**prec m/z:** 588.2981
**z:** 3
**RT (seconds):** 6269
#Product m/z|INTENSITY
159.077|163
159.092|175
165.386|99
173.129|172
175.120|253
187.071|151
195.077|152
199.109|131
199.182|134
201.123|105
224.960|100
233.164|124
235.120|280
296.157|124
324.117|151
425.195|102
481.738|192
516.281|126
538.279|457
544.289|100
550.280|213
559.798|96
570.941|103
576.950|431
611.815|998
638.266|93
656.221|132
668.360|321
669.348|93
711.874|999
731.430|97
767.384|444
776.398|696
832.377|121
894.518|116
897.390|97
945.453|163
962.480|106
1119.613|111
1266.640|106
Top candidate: NPESLFLLEEMRER (prob. 0.99)
Elemental formula: C76H123N21O25S; Mass error: +0.3 ppm; Share of listed intensity explained: 65%; Bonds covered: 10 of 13; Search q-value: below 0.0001; Neutral mass: 1761.872 Da
Fragment ions: 175.120 y(1) +R | 296.157 y(4)^2+ +MRE | 425.195 y(6)^2+ +EE | 962.480 y(7) +L | 481.738 y(7)^2+ | 538.279 y(8)^2+ +L | 611.815 y(9)^2+ +F | 668.360 y(10)^2+ +L | 711.874 y(11)^2+ +S | 776.398 y(12)^2+ +E | 550.280 y(13)^3+ +P | 832.377 y(6)-NH3 | 945.453 y(7)-NH3 | 767.384 y(12)-H2O^2+ | 195.077 b(2)-NH3 | 324.117 b(3)-NH3 | 173.129 int SL-CO | 201.123 int SL

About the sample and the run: Sample: Mus musculus. The peptides result from digestion with trypsin. Recorded with HCD fragmentation (instrument: Orbitrap Exploris 480).